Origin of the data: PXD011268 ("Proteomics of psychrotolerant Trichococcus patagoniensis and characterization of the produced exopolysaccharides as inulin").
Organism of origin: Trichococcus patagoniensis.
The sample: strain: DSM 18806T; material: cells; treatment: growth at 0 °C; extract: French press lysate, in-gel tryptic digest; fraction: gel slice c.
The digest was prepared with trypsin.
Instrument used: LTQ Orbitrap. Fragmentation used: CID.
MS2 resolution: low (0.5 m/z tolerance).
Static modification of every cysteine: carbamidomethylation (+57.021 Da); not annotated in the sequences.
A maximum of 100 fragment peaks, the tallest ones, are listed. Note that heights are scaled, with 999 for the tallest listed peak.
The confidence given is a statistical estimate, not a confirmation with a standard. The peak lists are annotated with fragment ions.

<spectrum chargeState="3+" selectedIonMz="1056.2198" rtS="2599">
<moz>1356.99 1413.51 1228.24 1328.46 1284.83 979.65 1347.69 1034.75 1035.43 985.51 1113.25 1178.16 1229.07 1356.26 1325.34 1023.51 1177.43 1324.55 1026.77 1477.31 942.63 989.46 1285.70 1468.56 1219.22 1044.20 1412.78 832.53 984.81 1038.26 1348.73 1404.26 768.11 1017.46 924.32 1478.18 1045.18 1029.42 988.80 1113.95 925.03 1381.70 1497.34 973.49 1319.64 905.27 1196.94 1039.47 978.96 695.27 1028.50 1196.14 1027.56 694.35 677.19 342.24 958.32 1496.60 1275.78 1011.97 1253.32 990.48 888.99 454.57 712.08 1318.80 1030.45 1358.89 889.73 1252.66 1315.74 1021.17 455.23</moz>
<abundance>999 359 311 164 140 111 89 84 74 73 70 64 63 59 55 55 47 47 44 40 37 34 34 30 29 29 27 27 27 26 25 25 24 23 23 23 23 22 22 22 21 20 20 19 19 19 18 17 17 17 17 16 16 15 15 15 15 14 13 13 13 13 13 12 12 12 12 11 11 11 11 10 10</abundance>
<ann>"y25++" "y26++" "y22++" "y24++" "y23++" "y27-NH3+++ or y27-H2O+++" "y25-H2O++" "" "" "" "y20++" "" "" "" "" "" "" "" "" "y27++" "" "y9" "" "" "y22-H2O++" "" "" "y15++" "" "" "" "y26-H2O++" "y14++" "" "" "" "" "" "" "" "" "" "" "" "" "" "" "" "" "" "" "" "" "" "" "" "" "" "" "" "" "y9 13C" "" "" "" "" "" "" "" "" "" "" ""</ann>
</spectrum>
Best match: VNQIGSLTETFEAIEM(+15.99)AKKAGYTAVVSHR
ID confidence: 0.99
PTMs: oxidation on M16
Formula: C138H224N38O45S
Theoretical neutral mass: 3165.6128 Da
Error: +7.8 ppm
Explained intensity: 61%
Cleavages seen: 10 of 28
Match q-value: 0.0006
Source protein: Enolase (eno, A0A2T5IN80)
Protein positions: 341-369
Species: Trichococcus patagoniensis
Order taken from the database: V1-N2, T8-E9, T10-I14, M16-A20, G21-R29